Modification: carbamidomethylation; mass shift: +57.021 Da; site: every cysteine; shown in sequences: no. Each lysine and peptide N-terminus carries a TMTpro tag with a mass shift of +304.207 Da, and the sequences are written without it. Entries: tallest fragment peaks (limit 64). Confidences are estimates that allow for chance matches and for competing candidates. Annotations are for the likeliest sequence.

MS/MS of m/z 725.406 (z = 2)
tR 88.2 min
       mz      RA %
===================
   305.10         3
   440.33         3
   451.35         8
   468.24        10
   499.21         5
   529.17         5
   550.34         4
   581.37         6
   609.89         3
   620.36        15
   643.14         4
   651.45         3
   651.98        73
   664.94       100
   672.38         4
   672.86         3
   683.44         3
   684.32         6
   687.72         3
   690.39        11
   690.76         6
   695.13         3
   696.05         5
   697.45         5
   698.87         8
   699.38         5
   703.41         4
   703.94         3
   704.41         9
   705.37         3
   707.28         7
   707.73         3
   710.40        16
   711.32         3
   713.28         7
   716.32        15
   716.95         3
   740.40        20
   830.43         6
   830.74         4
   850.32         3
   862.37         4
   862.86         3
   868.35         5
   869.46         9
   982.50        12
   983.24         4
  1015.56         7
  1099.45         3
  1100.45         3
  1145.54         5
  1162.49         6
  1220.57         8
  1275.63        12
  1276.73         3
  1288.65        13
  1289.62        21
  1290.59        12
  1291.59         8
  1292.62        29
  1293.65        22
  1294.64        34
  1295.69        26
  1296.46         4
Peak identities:
m/z 440.33: a1
m/z 468.24: b1
m/z 581.37: b2
m/z 683.44: y5
m/z 710.40: b3
m/z 711.32: b3 iso1
m/z 716.32: parent-H2O(2+)
m/z 740.40: y6
m/z 868.35: b5
m/z 869.46: y7
m/z 982.50: y8
m/z 1015.56: b6
m/z 1162.49: b7
m/z 1275.63: b8
m/z 1276.73: b8 iso1
Best candidate: YIEGTFFLR
P(correct): 99%
Lower-ranked matches: none in contention
PTMs: only the fixed ones | Monoisotopic mass: 1448.7988 Da | Intensity explained: 19% | Bond coverage: 8 of 8 | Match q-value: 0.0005

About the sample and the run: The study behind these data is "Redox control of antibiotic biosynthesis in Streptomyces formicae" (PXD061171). Taxonomy: Streptomyces formicae. Conditions of this sample: material: whole-cell biomass; medium: SFM agar; time: 5 days growth. Enzyme: trypsin. Spectra were recorded on Orbitrap Eclipse using CID fragmentation. MS2 resolution: low (0.5 m/z tolerance).